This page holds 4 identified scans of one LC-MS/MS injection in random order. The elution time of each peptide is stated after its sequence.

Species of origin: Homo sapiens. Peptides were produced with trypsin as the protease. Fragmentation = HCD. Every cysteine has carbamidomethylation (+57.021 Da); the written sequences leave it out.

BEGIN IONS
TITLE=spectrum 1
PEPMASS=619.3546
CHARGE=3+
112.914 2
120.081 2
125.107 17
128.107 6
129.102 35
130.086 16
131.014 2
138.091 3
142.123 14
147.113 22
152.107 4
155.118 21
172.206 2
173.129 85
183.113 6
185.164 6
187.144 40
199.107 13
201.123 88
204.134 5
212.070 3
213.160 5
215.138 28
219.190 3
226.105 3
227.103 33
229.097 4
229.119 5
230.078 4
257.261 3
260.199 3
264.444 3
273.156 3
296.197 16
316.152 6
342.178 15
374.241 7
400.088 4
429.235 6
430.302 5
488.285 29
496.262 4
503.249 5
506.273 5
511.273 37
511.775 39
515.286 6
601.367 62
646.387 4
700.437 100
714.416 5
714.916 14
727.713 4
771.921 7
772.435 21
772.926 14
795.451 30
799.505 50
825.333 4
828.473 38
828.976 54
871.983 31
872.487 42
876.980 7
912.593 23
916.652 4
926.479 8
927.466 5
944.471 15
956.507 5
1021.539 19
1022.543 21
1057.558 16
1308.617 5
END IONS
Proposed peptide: LSLDNEGSKLVVLNNLK (0.99)
Explained peaks:
129.102,y1-H2O
130.086,y1-NH3
147.113,y1
173.129,a2
183.113,b2-H2O
185.164,int LV-CO
201.123,b2
213.160,int LV
229.119,int LD
230.078,int DN
260.199,y2
273.156,int GSK
296.197,b3-H2O
316.152,int SLD
342.178,int LNN
374.241,y3
429.235,b4
488.285,y4
601.367,y5
700.437,y6
714.416,y13++
771.921,y14++
799.505,y7
828.473,y15++
828.976,y15++ 13C
871.983,y16++
872.487,y16++ 13C
912.593,y8
944.471,b9
1057.558,b10
Retention time: 48.4 min

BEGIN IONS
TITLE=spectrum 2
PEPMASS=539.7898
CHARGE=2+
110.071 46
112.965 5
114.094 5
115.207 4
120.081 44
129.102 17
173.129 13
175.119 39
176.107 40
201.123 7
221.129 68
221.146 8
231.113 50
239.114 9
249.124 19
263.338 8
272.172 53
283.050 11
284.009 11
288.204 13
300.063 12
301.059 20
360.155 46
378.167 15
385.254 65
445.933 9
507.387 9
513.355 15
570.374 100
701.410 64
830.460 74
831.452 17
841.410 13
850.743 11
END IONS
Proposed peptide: FTEMGKIPR (0.99)
Explained peaks:
120.081,Imm-F
175.119,y1
221.129,a2
231.113,b2-H2O
249.124,b2
272.172,y2
360.155,b3-H2O
378.167,b3
385.254,y3
513.355,y4
570.374,y5
701.410,y6
830.460,y7
Retention time: 31.2 min

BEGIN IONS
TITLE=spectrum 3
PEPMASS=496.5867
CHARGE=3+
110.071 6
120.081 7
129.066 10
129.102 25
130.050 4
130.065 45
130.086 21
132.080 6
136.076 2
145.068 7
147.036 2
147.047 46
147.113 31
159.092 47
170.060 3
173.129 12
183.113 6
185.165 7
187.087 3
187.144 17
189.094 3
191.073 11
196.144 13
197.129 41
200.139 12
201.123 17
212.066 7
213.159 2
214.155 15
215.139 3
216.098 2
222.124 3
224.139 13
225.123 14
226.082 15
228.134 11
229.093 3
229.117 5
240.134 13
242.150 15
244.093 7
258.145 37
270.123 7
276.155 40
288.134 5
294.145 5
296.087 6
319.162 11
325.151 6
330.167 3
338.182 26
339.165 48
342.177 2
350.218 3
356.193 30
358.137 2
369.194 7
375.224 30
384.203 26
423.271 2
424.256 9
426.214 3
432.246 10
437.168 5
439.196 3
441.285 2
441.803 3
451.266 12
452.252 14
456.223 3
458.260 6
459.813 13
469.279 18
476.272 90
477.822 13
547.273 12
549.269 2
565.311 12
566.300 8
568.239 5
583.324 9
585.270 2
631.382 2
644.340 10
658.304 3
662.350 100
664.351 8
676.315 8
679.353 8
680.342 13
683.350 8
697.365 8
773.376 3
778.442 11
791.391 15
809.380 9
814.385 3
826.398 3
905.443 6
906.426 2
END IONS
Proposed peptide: QINLNNEWTVEK (0.99)
Explained peaks:
129.102,y1-H2O
130.086,y1-NH3
147.113,y1
159.092,Imm-W
173.129,int TV-CO
183.113,int TV-H2O
200.139,int IN-CO
201.123,int TV
214.155,a2
216.098,int NE-CO
224.139,b2-H2O
225.123,b2-NH3
226.082,int NE-H2O
228.134,int IN
229.093,int NN
229.117,int VE
242.150,b2
244.093,int NE
258.145,y2-H2O
270.123,int WT-H2O
276.155,y2
288.134,int WT
330.167,int TVE
338.182,b3-H2O
339.165,b3-NH3
342.177,int NLN
356.193,b3
358.137,int NNE
375.224,y3
441.285,a4
451.266,b4-H2O
452.252,b4-NH3
456.223,int NLNN
458.260,y4-H2O
469.279,b4
476.272,y4
565.311,b5-H2O
566.300,b5-NH3
583.324,b5
644.340,y5-H2O
662.350,y5
679.353,b6-H2O
680.342,y11++
697.365,b6
773.376,y6-H2O
791.391,y6
809.380,b7-NH3
826.398,b7
905.443,y7
Retention time: 42.6 min

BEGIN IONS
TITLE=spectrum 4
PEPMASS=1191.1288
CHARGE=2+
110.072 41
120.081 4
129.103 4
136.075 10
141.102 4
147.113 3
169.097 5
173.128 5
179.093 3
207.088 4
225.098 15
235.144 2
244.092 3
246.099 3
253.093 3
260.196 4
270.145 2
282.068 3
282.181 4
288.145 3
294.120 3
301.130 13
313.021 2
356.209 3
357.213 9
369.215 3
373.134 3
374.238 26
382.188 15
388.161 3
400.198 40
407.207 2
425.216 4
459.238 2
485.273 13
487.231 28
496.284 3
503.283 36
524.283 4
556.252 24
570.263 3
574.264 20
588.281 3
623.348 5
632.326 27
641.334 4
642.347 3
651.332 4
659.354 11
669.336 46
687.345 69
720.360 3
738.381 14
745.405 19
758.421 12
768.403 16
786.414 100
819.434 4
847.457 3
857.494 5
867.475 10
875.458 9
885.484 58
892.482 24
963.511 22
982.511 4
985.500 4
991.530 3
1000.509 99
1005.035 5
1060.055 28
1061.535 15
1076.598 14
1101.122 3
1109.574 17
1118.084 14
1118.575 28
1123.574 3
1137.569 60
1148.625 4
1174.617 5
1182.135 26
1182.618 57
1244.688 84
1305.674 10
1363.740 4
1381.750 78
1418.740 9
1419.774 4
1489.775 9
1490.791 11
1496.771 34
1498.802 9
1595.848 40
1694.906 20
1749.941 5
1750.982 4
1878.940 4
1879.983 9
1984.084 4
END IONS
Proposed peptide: VYHSSLVVDHPALAFLEENLK (0.99)
Explained peaks:
110.072,Imm-H
120.081,Imm-F
129.103,y1-H2O
136.075,Imm-Y
141.102,int PA-CO
147.113,y1
169.097,int PA
207.088,int HS-H2O
225.098,int HS
235.144,a2
244.092,int EN
253.093,int DH
260.196,y2
282.181,int PAL
301.130,int YH
357.213,y3-NH3
373.134,int EEN
374.238,y3
382.188,b3-H2O
388.161,int YHS
400.198,b3
425.216,int HSSL
459.238,a4
485.273,y4-H2O
487.231,b4
503.283,y4
556.252,b5-H2O
574.264,b5
632.326,y5
659.354,a6
669.336,b6-H2O
687.345,b6
745.405,y6
758.421,a7
768.403,b7-H2O
786.414,b7
867.475,b8-H2O
875.458,b16++
885.484,b8
892.482,y7
963.511,y8
982.511,b9-H2O
991.530,y18++
1000.509,b9
1060.055,y19++
1061.535,b19++
1076.598,y9
1109.574,b20-NH3++
1118.084,b20++
1137.569,b10
1182.135,precursor-H2O++
1182.618,precursor-NH3++
1244.688,y11
1305.674,b12
1363.740,y12-H2O
1381.750,y12
1418.740,b13
1489.775,b14
1496.771,y13
1595.848,y14
1694.906,y15
1749.941,b16
Retention time: 61.5 min